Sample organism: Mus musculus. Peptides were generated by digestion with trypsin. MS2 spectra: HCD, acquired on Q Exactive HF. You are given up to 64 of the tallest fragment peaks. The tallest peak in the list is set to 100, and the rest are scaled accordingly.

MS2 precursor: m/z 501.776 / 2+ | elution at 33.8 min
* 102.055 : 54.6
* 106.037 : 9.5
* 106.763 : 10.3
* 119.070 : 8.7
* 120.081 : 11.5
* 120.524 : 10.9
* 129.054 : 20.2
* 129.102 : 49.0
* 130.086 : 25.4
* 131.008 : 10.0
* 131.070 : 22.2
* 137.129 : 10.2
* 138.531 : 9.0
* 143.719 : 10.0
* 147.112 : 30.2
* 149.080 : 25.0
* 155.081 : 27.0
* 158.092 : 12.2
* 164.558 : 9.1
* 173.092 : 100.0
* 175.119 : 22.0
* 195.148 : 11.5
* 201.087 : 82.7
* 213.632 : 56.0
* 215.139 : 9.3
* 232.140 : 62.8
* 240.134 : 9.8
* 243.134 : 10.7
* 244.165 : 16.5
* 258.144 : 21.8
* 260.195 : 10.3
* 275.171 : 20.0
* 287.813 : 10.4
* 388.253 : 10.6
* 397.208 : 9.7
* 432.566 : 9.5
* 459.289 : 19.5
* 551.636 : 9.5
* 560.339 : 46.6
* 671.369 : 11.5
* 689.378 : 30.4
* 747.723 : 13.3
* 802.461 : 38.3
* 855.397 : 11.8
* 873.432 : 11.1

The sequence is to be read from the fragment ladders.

In neutral form, the 2+ precursor at m/z 501.776 has a mass of 1001.537 Da.

y ladder (C-terminus first), start = water + proton (19.018):
y1 147.112: +128.094 = K
y2 275.171: +128.059 = Q
y3 388.253: +113.082 = L/I
y4 459.289: +71.036 = A
y5 560.339: +101.050 = T
y6 689.378: +129.039 = E
y7 802.461: +113.083 = L/I
From the final y ion to the whole peptide (MH+): 200.08 = possibly A + E

From these steps alone: (200.08 Da)LETALQK. I and L are not distinguished.

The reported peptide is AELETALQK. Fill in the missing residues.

AE accounts for the 200.08 gap (calc. 200.080).
Calculated mass 1001.539 Da; observed 1001.537 Da.

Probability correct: 99%
Explained peaks: 102.055 (imm(E)) | 129.102 (y1-H2O) | 130.086 (y1-NH3) | 147.112 (y1) | 173.092 (a2) | 201.087 (b2) | 215.139 (internal EL-CO) | 243.134 (internal EL) | 258.144 (y2-NH3) | 275.171 (y2) | 388.253 (y3) | 459.289 (y4) | 560.339 (y5) | 671.369 (y6-H2O) | 689.378 (y6) | 802.461 (y7)